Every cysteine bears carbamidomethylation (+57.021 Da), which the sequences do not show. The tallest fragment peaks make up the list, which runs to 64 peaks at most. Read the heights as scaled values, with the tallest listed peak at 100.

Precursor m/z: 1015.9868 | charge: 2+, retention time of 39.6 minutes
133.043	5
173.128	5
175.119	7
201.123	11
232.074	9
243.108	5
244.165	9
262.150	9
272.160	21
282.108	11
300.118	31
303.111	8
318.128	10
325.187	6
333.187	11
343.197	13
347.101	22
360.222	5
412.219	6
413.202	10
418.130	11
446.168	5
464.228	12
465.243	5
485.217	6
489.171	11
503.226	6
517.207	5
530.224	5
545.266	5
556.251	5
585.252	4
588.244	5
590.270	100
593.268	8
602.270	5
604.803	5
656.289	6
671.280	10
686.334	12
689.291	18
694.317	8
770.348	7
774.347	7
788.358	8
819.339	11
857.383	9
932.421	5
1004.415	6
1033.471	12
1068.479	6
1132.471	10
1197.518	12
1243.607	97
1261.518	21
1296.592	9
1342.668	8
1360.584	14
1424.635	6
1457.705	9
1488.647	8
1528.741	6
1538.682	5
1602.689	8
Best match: SLAACADVPITINDPGCTR
Estimated probability: 99%
Mods: only the fixed ones
Monoisotopic mass: 2029.9561 Da
Error: +1.4 ppm
Cleavages seen: 12 of 18
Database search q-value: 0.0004
Measured neutral mass: 2029.959 Da
Peptide ends: one end was not made by the enzyme
Ions assigned:
- 175.119: y1 +R
- 590.270: y5
- 819.339: y7 +ND
- 932.421: y8 +I
- 1033.471: y9 +T
- 1243.607: y11 +PI
- 1342.668: y12 +V
- 1457.705: y13 +D
- 1528.741: y14 +A
- 201.123: b2 +SL
- 272.160: b3 +A
- 343.197: b4 +A
- 503.226: b5 +C
- 689.291: b7 +AD
- 788.358: b8 +V
- 325.187: b4-H2O
- 485.217: b5-H2O
- 556.251: b6-H2O
- 671.280: b7-H2O
- 770.348: b8-H2O
- 173.128: a2
- 244.165: a3
- 232.074: int AC
- 303.111: int AAC
- 347.101: int CAD
- 446.168: int CADV
- 133.043: Imm-C(cam)

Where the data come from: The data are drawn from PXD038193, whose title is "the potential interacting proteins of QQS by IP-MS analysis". Sample from Arabidopsis thaliana. Conditions of this sample: material: anthers; time: flower stage 12-15; genotype: QQS overexpression (35S:QQS-GFP); extract: anti-GFP immunoprecipitation. Proteolysis: trypsin. Note that the data were acquired on LTQ with HCD fragmentation.